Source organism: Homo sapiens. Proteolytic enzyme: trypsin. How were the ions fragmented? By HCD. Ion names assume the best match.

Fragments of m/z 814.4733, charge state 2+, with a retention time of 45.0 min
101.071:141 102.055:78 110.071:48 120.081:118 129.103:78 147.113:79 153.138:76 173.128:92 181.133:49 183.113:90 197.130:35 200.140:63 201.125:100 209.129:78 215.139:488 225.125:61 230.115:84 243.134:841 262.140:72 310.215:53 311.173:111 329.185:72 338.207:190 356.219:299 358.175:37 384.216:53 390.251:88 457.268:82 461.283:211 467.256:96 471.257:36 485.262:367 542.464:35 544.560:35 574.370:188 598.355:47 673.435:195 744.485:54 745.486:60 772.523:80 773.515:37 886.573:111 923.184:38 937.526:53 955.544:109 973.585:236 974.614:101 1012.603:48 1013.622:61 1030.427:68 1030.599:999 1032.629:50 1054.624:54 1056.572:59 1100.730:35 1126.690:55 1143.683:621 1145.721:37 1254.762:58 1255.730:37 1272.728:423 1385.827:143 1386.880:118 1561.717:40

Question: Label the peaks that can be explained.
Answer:
a1: 102.055
y1-H2O: 129.103
y1: 147.113
a2: 215.139
b2-H2O: 225.125
b2: 243.134
b3-H2O: 338.207
b3: 356.219
internal GSNV: 358.175
y3: 390.251
a4: 457.268
y4: 461.283
b4-H2O: 467.256
b4: 485.262
y5: 574.370
b5: 598.355
y6: 673.435
y9: 973.585
y10-H2O: 1012.603
y10: 1030.599
y11: 1143.683
y12: 1272.728
y13: 1385.827

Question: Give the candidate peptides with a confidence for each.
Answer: ELLELGSNVVIASRK (0.99)